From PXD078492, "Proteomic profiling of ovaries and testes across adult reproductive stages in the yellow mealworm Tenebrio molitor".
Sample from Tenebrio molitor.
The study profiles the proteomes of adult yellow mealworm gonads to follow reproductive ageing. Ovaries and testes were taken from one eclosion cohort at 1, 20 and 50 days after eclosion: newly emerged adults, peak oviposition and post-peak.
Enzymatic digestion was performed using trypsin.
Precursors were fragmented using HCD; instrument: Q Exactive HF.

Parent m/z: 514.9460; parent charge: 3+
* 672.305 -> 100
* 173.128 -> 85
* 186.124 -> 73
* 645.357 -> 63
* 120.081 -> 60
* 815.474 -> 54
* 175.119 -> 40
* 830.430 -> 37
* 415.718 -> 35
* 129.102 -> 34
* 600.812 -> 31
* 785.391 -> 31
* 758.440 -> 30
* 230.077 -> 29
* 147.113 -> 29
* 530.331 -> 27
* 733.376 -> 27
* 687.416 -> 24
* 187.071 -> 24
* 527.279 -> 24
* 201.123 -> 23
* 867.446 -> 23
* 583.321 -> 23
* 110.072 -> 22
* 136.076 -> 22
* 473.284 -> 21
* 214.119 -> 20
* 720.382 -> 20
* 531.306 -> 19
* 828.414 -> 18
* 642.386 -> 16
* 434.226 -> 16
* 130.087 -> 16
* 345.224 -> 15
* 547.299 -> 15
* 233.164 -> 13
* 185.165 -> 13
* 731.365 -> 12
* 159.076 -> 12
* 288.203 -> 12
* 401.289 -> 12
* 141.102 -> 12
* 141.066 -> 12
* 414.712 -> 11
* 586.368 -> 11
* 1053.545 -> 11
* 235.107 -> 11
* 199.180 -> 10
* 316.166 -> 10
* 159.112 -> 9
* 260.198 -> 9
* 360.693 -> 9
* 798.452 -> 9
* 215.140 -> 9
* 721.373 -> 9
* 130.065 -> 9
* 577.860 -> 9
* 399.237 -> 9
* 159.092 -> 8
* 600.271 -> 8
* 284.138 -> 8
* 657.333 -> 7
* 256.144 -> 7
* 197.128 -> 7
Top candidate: (+57.02)-GRTQGDILDEILR [speculative]; or GRTQGD(+57.02)ILDEILR [speculative]
Neutral mass: 1541.816 Da
Assigned peaks (best match):
* 672.305 -> 100 = b6
* 173.128 -> 85 = unknown
* 186.124 -> 73 = unknown
* 645.357 -> 63 = y5
* 120.081 -> 60 = unknown
* 815.474 -> 54 = unknown
* 175.119 -> 40 = y1
* 830.430 -> 37 = unknown
* 415.718 -> 35 = unknown
* 129.102 -> 34 = unknown
* 600.812 -> 31 = unknown
* 785.391 -> 31 = b7
* 758.440 -> 30 = y6
* 230.077 -> 29 = unknown
* 147.113 -> 29 = unknown
* 530.331 -> 27 = y4
* 733.376 -> 27 = unknown
* 687.416 -> 24 = unknown
* 187.071 -> 24 = unknown
* 527.279 -> 24 = unknown
* 201.123 -> 23 = unknown
* 867.446 -> 23 = unknown
* 583.321 -> 23 = unknown
* 110.072 -> 22 = unknown
* 136.076 -> 22 = unknown
* 473.284 -> 21 = unknown
* 214.119 -> 20 = unknown
* 720.382 -> 20 = unknown
* 531.306 -> 19 = unknown
* 828.414 -> 18 = unknown
* 642.386 -> 16 = unknown
* 434.226 -> 16 = unknown
* 130.087 -> 16 = unknown
* 345.224 -> 15 = unknown
* 547.299 -> 15 = unknown
* 233.164 -> 13 = unknown
* 185.165 -> 13 = unknown
* 731.365 -> 12 = unknown
* 159.076 -> 12 = unknown
* 288.203 -> 12 = y2
* 401.289 -> 12 = y3
* 141.102 -> 12 = unknown
* 141.066 -> 12 = unknown
* 414.712 -> 11 = unknown
* 586.368 -> 11 = unknown
* 1053.545 -> 11 = unknown
* 235.107 -> 11 = unknown
* 199.180 -> 10 = unknown
* 316.166 -> 10 = unknown
* 159.112 -> 9 = unknown
* 260.198 -> 9 = unknown
* 360.693 -> 9 = unknown
* 798.452 -> 9 = unknown
* 215.140 -> 9 = unknown
* 721.373 -> 9 = unknown
* 130.065 -> 9 = unknown
* 577.860 -> 9 = unknown
* 399.237 -> 9 = unknown
* 159.092 -> 8 = unknown
* 600.271 -> 8 = unknown
* 284.138 -> 8 = unknown
* 657.333 -> 7 = unknown
* 256.144 -> 7 = unknown
* 197.128 -> 7 = unknown